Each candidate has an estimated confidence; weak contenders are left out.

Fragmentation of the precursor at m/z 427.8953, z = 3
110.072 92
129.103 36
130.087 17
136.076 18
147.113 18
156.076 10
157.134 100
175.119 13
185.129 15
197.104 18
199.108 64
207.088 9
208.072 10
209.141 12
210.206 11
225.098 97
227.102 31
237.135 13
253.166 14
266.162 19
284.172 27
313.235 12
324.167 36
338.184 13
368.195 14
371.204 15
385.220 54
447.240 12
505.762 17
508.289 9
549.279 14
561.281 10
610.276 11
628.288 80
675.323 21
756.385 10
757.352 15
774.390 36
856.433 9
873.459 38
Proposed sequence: ALSHVVNNYHK
Conf.: 99%
Alternatives: nothing close
Elemental formula: C57H88N18O16; Calculated monoisotopic mass: 1280.6626 Da; Precursor error: +1.2 ppm; Bond coverage: 9 of 10; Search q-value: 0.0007; Measured neutral mass: 1280.664 Da
Annotated peaks:
110.07  immonium H
129.10  y1-H2O
130.09  y1-NH3
136.08  immonium Y
147.11  y1
157.13  a2
185.13  b2
197.10  int(SH-CO)
207.09  int(SH-H2O)
209.14  int(HV-CO)
225.10  int(SH)
237.14  int(HV)
266.16  y2-H2O
284.17  y2
324.17  int(SHV)
338.18  int(LSH)
447.24  y3
505.76  y8^2+
508.29  b5
549.28  y9^2+
561.28  y4
675.32  y5
774.39  y6
856.43  y7-NH3
873.46  y7

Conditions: This sample is of Ursus arctos arctos origin. EDTA plasma denatured with deoxycholate, reduced, alkylated, 50K MWCO filtration, permeate trypsin digested, StageTip desalted; nanoLC (C18, 60 min gradient) Q Exactive HF, data-dependent top-20 HCD, positive mode. Experimental condition: material: blood plasma (EDTA); extract: 50K MWCO filter permeate. Enzyme: trypsin. Spectra from Q Exactive HF, fragmentation method HCD.